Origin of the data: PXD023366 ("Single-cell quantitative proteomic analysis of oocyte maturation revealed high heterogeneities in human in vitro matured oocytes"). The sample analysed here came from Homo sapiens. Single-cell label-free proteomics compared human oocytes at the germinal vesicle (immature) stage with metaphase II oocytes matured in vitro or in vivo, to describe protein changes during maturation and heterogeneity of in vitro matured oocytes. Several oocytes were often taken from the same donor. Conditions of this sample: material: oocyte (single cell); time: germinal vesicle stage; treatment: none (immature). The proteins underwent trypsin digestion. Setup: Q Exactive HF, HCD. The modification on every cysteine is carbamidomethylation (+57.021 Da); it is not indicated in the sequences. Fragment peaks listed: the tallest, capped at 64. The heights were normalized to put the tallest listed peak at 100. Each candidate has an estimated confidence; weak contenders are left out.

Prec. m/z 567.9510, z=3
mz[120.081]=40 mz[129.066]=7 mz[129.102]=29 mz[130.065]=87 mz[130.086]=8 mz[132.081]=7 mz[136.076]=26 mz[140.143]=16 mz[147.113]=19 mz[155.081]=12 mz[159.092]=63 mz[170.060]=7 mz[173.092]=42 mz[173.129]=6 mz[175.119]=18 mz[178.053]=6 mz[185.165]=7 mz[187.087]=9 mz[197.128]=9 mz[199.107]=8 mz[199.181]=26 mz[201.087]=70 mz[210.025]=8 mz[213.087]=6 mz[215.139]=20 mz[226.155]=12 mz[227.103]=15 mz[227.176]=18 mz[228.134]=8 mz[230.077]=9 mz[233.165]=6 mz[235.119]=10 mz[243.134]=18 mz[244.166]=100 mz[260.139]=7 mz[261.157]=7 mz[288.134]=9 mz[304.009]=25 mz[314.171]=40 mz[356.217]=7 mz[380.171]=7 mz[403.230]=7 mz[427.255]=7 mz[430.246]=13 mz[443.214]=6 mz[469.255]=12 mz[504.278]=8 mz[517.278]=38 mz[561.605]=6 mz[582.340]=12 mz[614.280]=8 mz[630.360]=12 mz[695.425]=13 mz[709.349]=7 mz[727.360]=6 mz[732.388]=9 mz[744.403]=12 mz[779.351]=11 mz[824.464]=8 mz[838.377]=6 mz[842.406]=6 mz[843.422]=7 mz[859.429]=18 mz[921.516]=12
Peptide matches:
1) AELLETWDNISWPK, probability 0.90
PTMs: none
Precursor error: -5.8 ppm
From protein: NACHT, LRR and PYD domains-containing protein 13 (NLRP13, Q86W25)
Protein positions: 186-199
Order not shown by the fragments: A1-E2, E5-W7
Peak labels:
- 129.102: y1-H2O
- 130.086: y1-NH3
- 147.113: y1
- 159.092: imm W
- 173.092: a2
- 199.181: internal-LL-CO
- 201.087: b2
- 215.139: internal-EL-CO
- 226.155: y2-H2O
- 227.176: internal-LL
- 228.134: internal-NI
- 230.077: internal-DN
- 243.134: internal-EL
- 244.166: y2
- 260.139: internal-TW-CO
- 288.134: internal-TW
- 314.171: b3
- 356.217: internal-ELL
- 427.255: b4
- 430.246: y3
- 517.278: y4
- 630.360: y5
- 744.403: y6
- 842.406: y7-NH3
- 843.422: b7
- 859.429: y7